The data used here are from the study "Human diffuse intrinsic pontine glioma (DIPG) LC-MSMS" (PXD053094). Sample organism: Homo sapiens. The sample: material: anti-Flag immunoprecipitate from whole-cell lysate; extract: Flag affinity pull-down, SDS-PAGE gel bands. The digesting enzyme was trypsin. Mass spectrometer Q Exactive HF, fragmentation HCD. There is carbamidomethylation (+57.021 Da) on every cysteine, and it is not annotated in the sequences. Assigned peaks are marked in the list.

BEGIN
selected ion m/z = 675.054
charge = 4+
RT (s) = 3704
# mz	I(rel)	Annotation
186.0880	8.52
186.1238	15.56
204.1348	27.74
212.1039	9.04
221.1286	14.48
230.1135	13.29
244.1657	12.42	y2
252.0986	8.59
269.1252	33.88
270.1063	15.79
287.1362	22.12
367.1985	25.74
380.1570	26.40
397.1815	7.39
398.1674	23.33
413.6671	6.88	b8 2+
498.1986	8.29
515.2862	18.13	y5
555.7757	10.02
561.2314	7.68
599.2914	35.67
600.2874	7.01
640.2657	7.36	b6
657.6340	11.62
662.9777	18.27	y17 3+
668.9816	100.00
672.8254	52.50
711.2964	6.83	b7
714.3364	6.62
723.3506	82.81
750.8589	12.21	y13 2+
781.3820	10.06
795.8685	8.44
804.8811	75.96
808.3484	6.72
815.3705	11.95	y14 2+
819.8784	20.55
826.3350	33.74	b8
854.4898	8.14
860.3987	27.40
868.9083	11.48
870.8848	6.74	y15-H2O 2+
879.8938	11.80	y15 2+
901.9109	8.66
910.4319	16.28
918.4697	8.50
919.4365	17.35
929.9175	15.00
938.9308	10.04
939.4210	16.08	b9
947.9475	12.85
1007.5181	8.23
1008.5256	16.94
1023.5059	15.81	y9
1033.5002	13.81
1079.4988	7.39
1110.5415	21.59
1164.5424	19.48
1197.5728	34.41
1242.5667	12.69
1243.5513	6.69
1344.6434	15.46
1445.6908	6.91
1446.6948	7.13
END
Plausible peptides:
1. TAHNSEADLEESFNEHELEPSSPK - probable, 90%
Formula: C113H169N31O46; Neutral mass: 2696.187 Da; Order not shown by the fragments: T1-E6, S12-E15, H16-E19, P20-S22, P23-K24